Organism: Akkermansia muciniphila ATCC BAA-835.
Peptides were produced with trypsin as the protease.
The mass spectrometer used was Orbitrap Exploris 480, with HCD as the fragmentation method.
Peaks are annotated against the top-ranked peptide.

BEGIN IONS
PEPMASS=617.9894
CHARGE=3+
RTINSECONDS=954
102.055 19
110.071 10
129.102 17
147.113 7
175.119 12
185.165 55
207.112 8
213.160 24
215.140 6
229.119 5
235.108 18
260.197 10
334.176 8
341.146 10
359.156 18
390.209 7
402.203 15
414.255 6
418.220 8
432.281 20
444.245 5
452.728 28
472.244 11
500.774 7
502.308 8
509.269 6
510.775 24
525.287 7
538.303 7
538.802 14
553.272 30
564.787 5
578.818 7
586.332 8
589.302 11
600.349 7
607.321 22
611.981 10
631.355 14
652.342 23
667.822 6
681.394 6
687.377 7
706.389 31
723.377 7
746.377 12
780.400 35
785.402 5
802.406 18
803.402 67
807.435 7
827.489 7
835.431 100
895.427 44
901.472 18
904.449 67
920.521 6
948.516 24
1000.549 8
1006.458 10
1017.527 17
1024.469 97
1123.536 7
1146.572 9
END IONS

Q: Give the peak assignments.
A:
175.119	y1+
502.308	y4+
631.355	y5+
746.377	y6+
803.402	y7+
402.203	y7++
904.449	y8+
452.728	y8++
1017.527	y9+
509.269	y9++
1146.572	y10+
607.321	b5+
706.389	b6+
835.431	b7+
418.220	b7++
948.516	b8+
525.287	b9++
564.787	y10-H2O++
589.302	b5-H2O+
807.435	a7+
920.521	a8+
611.981	p-H2O+++
215.140	internal IT
229.119	internal VE
102.055	E immonium

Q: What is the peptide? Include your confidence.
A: SRVYTVEITGDEQKAR, probability 0.99
Likely interfering peptide: LVEDGAVYQSR [z=2] - b2+ 213.160, y3+ 390.209, y4+ 553.272, y5+ 652.342, y6+ 723.377, y7+ 780.400, y8+ 895.427, y9+ 1024.469, y10+ 1123.536